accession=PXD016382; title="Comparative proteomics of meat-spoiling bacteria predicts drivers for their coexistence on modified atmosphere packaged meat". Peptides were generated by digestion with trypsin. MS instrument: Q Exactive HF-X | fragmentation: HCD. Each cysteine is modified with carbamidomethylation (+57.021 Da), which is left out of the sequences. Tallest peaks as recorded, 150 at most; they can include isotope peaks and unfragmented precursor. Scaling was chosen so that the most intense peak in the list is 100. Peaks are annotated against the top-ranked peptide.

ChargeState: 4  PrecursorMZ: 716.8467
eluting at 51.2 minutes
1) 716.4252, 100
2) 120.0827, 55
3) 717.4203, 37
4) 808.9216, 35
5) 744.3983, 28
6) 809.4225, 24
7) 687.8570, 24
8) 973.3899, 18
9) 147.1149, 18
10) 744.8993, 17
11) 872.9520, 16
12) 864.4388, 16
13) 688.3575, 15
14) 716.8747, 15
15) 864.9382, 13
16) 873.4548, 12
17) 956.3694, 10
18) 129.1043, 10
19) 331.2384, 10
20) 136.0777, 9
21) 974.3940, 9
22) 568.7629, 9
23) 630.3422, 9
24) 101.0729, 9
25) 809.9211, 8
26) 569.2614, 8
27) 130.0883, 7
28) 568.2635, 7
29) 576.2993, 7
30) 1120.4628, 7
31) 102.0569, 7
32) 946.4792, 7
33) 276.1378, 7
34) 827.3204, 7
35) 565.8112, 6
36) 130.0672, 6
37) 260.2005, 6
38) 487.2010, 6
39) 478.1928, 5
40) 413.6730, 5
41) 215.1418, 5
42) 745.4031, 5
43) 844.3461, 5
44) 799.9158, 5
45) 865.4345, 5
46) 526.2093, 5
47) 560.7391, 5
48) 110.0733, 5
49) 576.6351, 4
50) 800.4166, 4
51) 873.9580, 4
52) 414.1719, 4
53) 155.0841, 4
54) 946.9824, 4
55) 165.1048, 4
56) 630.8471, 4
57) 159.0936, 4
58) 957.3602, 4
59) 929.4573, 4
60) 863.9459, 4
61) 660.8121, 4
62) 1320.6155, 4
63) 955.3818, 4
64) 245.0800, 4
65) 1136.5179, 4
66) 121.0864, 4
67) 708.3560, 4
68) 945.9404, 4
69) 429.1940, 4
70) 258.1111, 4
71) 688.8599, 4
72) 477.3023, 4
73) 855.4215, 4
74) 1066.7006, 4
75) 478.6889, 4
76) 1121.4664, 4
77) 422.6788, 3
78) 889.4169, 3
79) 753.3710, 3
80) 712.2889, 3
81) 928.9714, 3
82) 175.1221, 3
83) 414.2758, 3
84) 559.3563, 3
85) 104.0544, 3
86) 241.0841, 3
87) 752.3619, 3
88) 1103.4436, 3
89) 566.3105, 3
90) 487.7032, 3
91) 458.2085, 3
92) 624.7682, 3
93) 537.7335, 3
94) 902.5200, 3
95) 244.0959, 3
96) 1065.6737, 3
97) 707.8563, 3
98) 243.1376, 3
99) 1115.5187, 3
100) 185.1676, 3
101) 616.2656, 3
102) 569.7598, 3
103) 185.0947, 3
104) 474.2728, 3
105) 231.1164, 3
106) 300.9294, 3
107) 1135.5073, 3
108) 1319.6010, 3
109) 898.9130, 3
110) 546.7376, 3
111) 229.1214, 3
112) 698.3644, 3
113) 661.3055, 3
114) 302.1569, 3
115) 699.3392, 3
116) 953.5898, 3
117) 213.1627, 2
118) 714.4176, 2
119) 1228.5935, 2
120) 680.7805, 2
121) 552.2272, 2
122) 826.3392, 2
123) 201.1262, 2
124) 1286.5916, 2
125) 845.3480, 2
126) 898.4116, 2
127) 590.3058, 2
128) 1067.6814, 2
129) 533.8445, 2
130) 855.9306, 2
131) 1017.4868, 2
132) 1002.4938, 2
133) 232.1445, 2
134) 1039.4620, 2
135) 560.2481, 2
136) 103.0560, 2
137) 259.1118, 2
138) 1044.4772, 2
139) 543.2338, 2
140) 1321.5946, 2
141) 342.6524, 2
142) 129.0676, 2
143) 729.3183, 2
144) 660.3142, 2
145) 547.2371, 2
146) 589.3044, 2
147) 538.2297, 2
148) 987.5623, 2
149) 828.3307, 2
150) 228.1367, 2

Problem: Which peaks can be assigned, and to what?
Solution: 147.1149: y1+ +K, 260.2005: y2+ +I, 331.2384: y3+ +A, 559.3563: y5+ +LD, 630.3422: y11++, 687.8570: y12++ +D, 744.3983: y13++ +L, 808.9216: y14++ +E, 872.9520: y15++ +Q, 946.4792: y16++ +F, 429.1940: b3+ +QYH, 543.2338: b4+ +N, 729.3183: b5+ +W, 844.3461: b6+ +D, 422.6788: b6++, 973.3899: b7+ +E, 487.2010: b7++, 1120.4628: b8+ +F, 560.7391: b8++, 624.7682: b9++ +Q, 129.1043: y1-H2O+, 130.0883: y1-NH3+, 799.9158: y14-H2O++, 863.9459: y15-H2O++, 864.4388: y15-NH3++, 1002.4938: y17-NH3++, 526.2093: b4-NH3+, 712.2889: b5-NH3+, 826.3392: b6-H2O+, 827.3204: b6-NH3+, 413.6730: b6-H2O++, 955.3818: b7-H2O+, 956.3694: b7-NH3+, 478.1928: b7-H2O++, 1103.4436: b8-NH3+, 552.2272: b8-NH3++, 680.7805: b10-NH3++, 101.0729: a1+, 201.1262: int(LD-CO), 215.1418: int(EL-CO), 229.1214: int(LD), 243.1376: int(EL), 245.0800: int(DE), 258.1111: int(QE), 276.1378: int(FQ), 102.0569: Imm-E, 110.0733: Imm-H, 120.0827: Imm-F, 136.0777: Imm-Y, 159.0936: Imm-W, 121.0864: Imm-F isotope, 414.1719: b6-H2O++ isotope, 487.7032: b7++ isotope, 630.8471: y11++ isotope, 688.3575: y12++ isotope, 688.8599: y12++ 2nd isotope, 744.8993: y13++ isotope, 745.4031: y13++ 2nd isotope, 800.4166: y14-H2O++ isotope, 809.4225: y14++ isotope, 809.9211: y14++ 2nd isotope, 828.3307: b6-NH3+ isotope, 845.3480: b6+ isotope, 864.9382: y15-NH3++ isotope, 865.4345: y15-NH3++ 2nd isotope, 873.4548: y15++ isotope, 873.9580: y15++ 2nd isotope, 946.9824: y16++ isotope, 974.3940: b7+ isotope, 1121.4664: b8+ isotope

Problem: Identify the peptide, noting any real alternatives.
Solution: QYHNWDEFQELDETNRAELDAIK [0.99]